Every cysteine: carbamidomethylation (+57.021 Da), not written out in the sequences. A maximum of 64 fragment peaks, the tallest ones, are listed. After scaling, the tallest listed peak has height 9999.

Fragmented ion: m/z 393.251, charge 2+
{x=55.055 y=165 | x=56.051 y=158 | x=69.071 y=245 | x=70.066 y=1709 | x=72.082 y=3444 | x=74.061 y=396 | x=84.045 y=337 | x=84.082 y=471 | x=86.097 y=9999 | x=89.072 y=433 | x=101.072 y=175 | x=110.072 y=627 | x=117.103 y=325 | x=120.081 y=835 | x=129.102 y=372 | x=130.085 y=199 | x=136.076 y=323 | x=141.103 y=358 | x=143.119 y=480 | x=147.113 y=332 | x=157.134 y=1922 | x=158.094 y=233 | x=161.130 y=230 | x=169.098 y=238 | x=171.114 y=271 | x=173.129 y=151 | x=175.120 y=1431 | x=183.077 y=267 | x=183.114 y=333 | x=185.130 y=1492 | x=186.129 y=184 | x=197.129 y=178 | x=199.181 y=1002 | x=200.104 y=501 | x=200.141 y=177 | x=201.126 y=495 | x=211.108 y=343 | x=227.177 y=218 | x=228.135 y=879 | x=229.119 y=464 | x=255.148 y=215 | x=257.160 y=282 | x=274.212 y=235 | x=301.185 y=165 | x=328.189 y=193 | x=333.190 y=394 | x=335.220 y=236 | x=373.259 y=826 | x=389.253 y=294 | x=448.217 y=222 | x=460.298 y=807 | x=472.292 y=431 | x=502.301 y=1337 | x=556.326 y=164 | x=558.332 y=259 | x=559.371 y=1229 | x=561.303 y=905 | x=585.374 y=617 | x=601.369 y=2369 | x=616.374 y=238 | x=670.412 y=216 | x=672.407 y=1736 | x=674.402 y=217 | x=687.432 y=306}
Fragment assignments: 175.12 y1, 373.26 y3, 502.30 y4, 601.37 y5, 301.19 y5++, 672.41 y6, 185.13 b2, 158.09 y1-NH3, 257.16 y2-NH3, 157.13 a2, 143.12 int. AV-CO, 171.11 int. AV, 201.13 int. VE-CO, 211.11 int. VE-H2O, 229.12 int. VE, 328.19 int. VEV, 72.08 immonium V, 84.05 immonium E-H2O, 86.10 immonium L/I
Best candidate: IAVEVVR
Probability correct: 75%
Next best: -
Precursor neutral mass: 784.487 Da

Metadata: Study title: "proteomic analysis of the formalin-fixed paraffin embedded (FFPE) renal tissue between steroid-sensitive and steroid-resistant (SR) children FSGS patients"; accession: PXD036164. Material from Homo sapiens was analysed. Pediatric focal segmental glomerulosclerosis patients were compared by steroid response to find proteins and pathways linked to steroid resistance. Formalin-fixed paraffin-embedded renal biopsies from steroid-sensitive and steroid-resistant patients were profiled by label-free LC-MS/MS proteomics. The sample: material: kidney biopsy, formalin-fixed paraffin-embedded; clinical group: focal segmental glomerulosclerosis (children). Digestion of the proteins employed trypsin. The measurements used Q Exactive HF as the mass spectrometer and HCD for fragmentation.